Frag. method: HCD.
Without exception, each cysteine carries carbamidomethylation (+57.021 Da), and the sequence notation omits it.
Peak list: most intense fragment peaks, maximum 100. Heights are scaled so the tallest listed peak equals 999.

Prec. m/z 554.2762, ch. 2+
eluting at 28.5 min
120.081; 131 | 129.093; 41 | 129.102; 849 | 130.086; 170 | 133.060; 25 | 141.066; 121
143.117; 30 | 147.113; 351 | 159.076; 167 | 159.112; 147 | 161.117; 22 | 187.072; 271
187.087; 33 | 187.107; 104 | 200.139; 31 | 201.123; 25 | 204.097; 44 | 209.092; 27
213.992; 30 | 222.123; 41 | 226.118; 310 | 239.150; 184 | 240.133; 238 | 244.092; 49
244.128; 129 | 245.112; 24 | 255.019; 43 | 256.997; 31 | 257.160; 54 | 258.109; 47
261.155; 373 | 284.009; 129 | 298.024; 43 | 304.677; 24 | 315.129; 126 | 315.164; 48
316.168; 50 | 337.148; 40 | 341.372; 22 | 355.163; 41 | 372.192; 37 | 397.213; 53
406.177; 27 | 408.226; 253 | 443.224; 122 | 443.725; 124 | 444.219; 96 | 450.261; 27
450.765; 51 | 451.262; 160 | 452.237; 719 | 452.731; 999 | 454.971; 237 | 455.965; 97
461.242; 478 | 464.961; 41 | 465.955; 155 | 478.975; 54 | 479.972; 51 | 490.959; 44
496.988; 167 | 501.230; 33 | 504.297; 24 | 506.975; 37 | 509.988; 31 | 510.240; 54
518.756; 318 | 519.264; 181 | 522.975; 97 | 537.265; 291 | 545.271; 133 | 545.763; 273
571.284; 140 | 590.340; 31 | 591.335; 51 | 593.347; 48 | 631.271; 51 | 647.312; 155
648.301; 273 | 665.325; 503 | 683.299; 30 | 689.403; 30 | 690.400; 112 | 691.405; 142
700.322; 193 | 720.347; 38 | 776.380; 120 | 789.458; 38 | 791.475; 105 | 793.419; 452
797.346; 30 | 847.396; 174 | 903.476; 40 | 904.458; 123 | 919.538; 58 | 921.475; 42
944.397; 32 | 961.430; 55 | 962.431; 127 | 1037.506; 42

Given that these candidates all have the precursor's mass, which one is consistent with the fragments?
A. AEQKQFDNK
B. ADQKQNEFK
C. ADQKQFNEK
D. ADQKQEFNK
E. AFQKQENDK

Selected: D, ADQKQEFNK. b and y ions with a match: 5 for A, 13 for B, 13 for C, 17 for D and 3 for E.

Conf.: 0.99
Fragment ions: 452.73 y7-NH3²⁺, 129.10 y1-H2O, 452.24 y7-H2O²⁺, 665.33 y5, 461.24 y7²⁺, 793.42 y6, 261.16 y2, 147.11 y1, 518.76 y8²⁺, 537.27 y4, 545.76 parent-NH3²⁺, 648.30 y5-NH3, 187.07 b2, 408.23 y3, 700.32 b6, 847.40 b7, 130.09 y1-NH3, 159.08 a2, 647.31 y5-H2O, 571.28 b5, 545.27 parent-H2O²⁺, 120.08 imm. F, 244.13 y2-NH3, 315.13 b3, 904.46 y7-NH3, 443.22 b4, 961.43 b8, 257.16 int QK, 510.24 y8-NH3²⁺, 397.21 y6²⁺, 244.09 int DQ, 258.11 int QE, 921.48 y7, 683.30 b6-NH3